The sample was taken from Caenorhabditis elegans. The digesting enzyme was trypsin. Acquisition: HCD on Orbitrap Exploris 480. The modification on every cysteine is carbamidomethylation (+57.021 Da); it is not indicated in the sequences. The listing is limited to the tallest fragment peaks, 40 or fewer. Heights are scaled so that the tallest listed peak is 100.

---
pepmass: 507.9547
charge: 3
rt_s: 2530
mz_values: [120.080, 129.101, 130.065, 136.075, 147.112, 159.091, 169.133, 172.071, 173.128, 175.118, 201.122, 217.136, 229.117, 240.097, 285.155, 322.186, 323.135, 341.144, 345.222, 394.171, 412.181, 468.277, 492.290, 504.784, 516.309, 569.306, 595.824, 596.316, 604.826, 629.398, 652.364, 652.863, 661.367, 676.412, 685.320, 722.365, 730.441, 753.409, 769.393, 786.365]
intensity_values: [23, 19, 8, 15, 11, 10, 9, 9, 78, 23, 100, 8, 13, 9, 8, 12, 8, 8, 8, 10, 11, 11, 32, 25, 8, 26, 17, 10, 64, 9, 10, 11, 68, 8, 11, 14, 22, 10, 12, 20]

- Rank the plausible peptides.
  * SLIAEGLALADHRR	0.99

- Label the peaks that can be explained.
  a2 173.128
y1 175.118
b2 201.122
y3 468.277
y9^2+ 504.784
y10^2+ 569.306
y11-18^2+ 595.824
b12^2+ 596.316
y11^2+ 604.826
y12-18^2+ 652.364
y12-18^2+ M+1 652.863
y12^2+ 661.367